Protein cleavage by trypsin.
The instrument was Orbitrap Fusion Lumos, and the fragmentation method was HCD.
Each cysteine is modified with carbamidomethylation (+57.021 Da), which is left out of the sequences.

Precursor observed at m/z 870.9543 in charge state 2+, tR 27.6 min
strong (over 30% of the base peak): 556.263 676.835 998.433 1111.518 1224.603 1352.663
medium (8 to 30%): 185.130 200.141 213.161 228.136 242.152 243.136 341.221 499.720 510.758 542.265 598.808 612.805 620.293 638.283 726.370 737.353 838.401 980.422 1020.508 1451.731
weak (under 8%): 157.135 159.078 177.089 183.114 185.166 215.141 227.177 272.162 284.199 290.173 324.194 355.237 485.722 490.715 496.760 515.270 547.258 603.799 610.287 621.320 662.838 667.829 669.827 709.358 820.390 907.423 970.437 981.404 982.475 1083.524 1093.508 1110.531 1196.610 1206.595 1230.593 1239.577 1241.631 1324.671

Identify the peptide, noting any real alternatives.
{"LEEEHVTCLLQVLAS": "99%"}

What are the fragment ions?
177.089 is y2+, 290.173 is y3+, 243.136 is b2+, 638.283 is b5+, 737.353 is b6+, 838.401 is b7+, 998.433 is b8+, 499.720 is b8++, 1111.518 is b9+, 556.263 is b9++, 1224.603 is b10+, 612.805 is b10++, 1352.663 is b11+, 676.835 is b11++, 1451.731 is b12+, 726.370 is b12++, 159.078 is y2-H2O+, 272.162 is y3-H2O+, 820.390 is b7-H2O+, 980.422 is b8-H2O+, 490.715 is b8-H2O++, 1093.508 is b9-H2O+, 547.258 is b9-H2O++, 1206.595 is b10-H2O+, 603.799 is b10-H2O++, 667.829 is b11-H2O++, 215.141 is a2+, 610.287 is a5+, 709.358 is a6+, 970.437 is a8+, 1083.524 is a9+, 1196.610 is a10+, 1324.671 is a11+, 157.135 is int. LA-CO, 185.130 is int. LA, 185.166 is int. VL-CO, 200.141 is int. QV-CO, 213.161 is int. VL, 227.177 is int. LL, 228.136 is int. QV, 242.152 is int. LQ, 284.199 is int. VLA, 341.221 is int. LQV, 355.237 is int. LLQ, 515.270 is int. CLLQ

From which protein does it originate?
Dual E2 ubiquitin-conjugating enzyme/E3 ubiquitin-protein ligase BIRC6 (A0A4X1TAP8), residues 4346 to 4360; number of other genes with the same peptide: 14.

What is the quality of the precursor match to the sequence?
Calc. m/z 870.9455, error +10.1 ppm.